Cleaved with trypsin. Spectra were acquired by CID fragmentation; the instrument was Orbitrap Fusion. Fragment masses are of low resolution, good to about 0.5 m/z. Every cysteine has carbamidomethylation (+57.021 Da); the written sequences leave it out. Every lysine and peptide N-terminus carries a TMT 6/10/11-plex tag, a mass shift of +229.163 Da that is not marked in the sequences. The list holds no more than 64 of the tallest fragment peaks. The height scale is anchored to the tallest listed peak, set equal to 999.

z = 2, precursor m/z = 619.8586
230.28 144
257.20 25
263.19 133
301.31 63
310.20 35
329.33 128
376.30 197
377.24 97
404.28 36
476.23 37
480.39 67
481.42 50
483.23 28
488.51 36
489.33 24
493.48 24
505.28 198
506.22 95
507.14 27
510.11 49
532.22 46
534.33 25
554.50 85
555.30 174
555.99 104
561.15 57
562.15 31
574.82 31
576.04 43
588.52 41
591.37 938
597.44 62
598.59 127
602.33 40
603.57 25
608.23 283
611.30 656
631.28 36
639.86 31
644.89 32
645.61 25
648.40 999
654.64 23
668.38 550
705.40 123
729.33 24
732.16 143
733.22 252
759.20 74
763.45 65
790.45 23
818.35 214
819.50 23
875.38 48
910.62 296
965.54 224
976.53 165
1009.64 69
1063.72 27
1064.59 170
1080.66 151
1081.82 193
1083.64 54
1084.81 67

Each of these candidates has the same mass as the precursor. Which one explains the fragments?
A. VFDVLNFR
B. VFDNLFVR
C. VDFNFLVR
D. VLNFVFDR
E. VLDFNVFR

Which one? B, VFDNLFVR.

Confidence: very high, 99%
Identified fragments:
257.20  y2-NH3
301.31  a1
329.33  b1
404.28  y3-NH3
476.23  b2
534.33  y4
591.37  b3
611.30  precursor-H2O^2
631.28  y5-NH3
648.40  y5
705.40  b4
763.45  y6
790.45  a5
818.35  b5
819.50  b5 13C
910.62  y7
965.54  b6
1064.59  b7